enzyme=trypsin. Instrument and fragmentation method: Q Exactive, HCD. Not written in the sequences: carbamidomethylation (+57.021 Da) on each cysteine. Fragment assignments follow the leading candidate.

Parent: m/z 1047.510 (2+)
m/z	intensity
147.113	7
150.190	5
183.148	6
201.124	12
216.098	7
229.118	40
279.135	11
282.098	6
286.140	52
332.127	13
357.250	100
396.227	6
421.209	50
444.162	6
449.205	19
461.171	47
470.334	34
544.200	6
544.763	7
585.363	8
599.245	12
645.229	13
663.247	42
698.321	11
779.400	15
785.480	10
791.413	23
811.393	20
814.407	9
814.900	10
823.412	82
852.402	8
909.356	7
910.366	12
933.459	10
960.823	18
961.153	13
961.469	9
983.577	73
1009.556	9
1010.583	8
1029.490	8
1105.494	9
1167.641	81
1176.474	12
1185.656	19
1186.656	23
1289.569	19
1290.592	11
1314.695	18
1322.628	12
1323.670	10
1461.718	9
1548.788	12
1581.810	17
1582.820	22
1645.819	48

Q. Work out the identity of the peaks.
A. {"147.113": "y1", "201.124": "a2", "229.118": "b2", "286.140": "b3", "332.127": "internal EW[+15.9949]", "357.250": "y3", "421.209": "a4", "449.205": "b4", "461.171": "internal PSM[+15.9949]E", "470.334": "y4", "585.363": "y5", "663.247": "internal PSM[+15.9949]EW[+15.9949]", "785.480": "y7", "791.413": "y14-64^2", "814.407": "y14-18^2", "814.900": "y14-17^2", "823.412": "y14^2", "909.356": "b8", "933.459": "y16^2", "983.577": "y9", "1167.641": "y10-18", "1185.656": "y10", "1186.656": "y10 M+1", "1314.695": "y11", "1461.718": "y12", "1581.810": "y14-64", "1582.820": "y14-64 M+1", "1645.819": "y14"}

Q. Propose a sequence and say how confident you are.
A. VEGYPSM[+15.9949]EW[+15.9949]PTSLDIPLK
Confidence: 0.90
Competing matches: -

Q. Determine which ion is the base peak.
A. m/z 357.250 is due to y3, that is, the last 3 residues (PLK), charge 1+.

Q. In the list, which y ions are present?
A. y1, y3, y4, y5, y7, y9, y10, y11, y12, y14 and y16.